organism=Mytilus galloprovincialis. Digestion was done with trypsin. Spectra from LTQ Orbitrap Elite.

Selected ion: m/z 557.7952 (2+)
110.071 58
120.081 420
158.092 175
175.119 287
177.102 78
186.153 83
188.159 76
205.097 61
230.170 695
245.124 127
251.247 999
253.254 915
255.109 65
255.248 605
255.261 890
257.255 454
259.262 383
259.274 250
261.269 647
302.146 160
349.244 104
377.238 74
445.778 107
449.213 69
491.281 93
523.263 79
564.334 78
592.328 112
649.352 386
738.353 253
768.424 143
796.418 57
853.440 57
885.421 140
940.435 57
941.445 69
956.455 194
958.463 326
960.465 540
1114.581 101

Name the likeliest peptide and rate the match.
1. [+229.1629]-FGGTGFGSR | almost certain

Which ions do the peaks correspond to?
120.081 (immonium F) | 158.092 (y1-17) | 175.119 (y1) | 230.170 (whole tag) | 245.124 (y2-17) | 302.146 (y3-17) | 349.244 (a1) | 377.238 (b1) | 449.213 (y4-17) | 491.281 (b3) | 523.263 (y5) | 564.334 (a4) | 592.328 (b4) | 649.352 (b5) | 738.353 (y8) | 768.424 (a6) | 796.418 (b6) | 853.440 (b7) | 1114.581 (precursor)

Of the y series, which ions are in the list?
y1, y5 and y8.